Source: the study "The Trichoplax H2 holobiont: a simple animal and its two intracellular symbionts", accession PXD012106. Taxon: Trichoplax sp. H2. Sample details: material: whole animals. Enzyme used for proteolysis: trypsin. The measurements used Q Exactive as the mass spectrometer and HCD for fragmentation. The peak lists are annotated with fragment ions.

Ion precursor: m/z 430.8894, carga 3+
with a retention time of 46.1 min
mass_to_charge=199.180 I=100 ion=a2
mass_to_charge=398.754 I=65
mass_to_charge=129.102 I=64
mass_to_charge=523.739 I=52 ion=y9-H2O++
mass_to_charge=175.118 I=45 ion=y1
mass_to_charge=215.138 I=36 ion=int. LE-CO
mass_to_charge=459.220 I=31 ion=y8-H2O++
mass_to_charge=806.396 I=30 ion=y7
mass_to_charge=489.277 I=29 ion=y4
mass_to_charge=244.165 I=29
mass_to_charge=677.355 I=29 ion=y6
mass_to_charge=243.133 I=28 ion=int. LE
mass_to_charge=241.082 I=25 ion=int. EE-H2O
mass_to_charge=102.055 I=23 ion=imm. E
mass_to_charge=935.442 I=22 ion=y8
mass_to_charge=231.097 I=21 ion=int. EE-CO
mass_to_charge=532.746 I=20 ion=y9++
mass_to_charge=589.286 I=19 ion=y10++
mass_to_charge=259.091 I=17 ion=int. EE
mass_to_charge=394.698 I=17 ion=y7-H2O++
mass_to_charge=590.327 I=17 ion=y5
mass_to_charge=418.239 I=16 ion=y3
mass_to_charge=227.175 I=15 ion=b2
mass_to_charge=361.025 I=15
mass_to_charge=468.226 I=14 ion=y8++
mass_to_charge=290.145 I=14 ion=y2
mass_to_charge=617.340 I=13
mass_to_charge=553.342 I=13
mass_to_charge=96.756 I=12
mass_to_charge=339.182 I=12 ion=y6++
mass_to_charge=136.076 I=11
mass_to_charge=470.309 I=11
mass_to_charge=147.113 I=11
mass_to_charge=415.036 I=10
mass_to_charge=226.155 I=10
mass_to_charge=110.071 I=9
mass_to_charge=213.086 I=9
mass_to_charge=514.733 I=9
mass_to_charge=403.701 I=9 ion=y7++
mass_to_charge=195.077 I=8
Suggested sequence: ILEEESTAKDR
Conf.: very high, 99%
Other contenders: none
Modifications: none | Error: +0.0 ppm | Share of listed intensity explained: 68% | Cleavages seen: 10 of 10 | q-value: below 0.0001 | Order not shown by the fragments: none